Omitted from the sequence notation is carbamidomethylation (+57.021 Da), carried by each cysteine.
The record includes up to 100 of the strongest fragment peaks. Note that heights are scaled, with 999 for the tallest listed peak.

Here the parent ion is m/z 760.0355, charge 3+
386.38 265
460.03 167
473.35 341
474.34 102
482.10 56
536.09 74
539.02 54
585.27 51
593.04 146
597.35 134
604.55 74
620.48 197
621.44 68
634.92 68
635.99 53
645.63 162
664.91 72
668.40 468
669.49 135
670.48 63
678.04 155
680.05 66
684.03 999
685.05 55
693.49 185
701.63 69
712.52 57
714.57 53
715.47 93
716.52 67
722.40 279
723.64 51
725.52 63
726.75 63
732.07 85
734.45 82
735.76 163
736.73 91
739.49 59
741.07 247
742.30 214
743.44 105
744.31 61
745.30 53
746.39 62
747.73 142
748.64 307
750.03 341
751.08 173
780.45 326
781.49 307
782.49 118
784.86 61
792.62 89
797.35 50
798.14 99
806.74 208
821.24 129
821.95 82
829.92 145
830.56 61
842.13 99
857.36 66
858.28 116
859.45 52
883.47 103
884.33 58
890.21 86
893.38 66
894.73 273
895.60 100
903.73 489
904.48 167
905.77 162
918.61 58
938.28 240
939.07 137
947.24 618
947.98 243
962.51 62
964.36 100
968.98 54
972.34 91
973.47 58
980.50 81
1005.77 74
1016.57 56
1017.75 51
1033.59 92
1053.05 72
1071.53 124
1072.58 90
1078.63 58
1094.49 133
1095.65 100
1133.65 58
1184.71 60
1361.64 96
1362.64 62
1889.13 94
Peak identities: y3 (386.38), y4 (473.35), y4 13C (474.34), b11++ (593.04), y10++ (604.55), y5 (620.48), y5 13C (621.44), b13++ (693.49), a6 (715.47), b6-H2O (725.52), b14-H2O++ (741.07), b14++ (750.03), y6 (780.45), b15-H2O++ (821.24), b15++ (829.92), b8 (857.36), y7 (893.38), b16-H2O++ (894.73), b16++ (903.73), b17-H2O++ (938.28), b17++ (947.24), y8-H2O (962.51), y8 (980.50), y18-H2O++ (1005.77), b10 (1071.53), b10 13C (1072.58), y9 (1094.49), y9 13C (1095.65), b11 (1184.71)
Best match: HLYTLDGGDVINSLCFSPNR (0.99)
PTMs: only the fixed ones
Elemental formula: C99H152N28O32S
Calculated mass: 2277.0848 Da
Precursor mass error: -0.1 ppm
Share of listed intensity explained: 38%
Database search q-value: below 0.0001
Order not shown by the fragments: H1-G8, D9-V10, P18-R20

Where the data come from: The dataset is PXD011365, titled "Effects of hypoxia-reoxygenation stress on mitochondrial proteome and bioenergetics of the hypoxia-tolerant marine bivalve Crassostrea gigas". Biological source: Magallana gigas. Experimental condition: material: gill mitochondria; extract: phosphoprotein-enriched mitochondrial proteins. The proteins were cleaved with trypsin. The fragment scans are low resolution (about ±0.5 m/z).